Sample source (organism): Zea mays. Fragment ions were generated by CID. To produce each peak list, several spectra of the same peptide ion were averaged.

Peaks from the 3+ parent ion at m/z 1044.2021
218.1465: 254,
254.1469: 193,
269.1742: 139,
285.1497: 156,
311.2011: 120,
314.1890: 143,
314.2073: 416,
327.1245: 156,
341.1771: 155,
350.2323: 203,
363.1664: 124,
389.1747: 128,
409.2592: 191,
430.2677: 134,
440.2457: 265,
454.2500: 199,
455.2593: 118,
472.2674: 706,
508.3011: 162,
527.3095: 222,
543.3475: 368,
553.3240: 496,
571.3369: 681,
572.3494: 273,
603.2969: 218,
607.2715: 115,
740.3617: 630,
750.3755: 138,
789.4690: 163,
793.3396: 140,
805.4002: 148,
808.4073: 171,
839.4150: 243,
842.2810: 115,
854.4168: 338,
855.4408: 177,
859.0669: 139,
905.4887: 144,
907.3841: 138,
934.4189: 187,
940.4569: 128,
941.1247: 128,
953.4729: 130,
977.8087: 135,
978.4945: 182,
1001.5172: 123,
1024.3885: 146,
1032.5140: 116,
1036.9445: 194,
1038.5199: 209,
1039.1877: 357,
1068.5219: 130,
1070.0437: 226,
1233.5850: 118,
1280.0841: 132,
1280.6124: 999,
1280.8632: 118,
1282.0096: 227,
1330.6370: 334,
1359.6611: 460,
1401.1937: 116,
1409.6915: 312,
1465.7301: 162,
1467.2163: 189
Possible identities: {"TVLTGVPDNVSAAHAAGAGLVDGAFVGAHAGEAK": "uncertain"}
Fragment matches: y2 = 218.1465 | y8 = 740.3617 | y9 = 839.4150 | y21^2 = 953.4729 | y28^2 = 1280.6124 | y32^2 = 1465.7301 | b3 = 314.2073 | b5 = 472.2674 | b6 = 571.3369 | y18-NH3^2 = 805.4002 | b5-H2O = 454.2500 | b6-H2O = 553.3240 | b10-H2O = 978.4945 | b18-NH3^2 = 808.4073 | a6 = 543.3475 | precursor-NH3^3 = 1038.5199 | internal GVP = 254.1469 | internal PDN = 327.1245 | b5-H2O iso1 = 455.2593 | b6 iso1 = 572.3494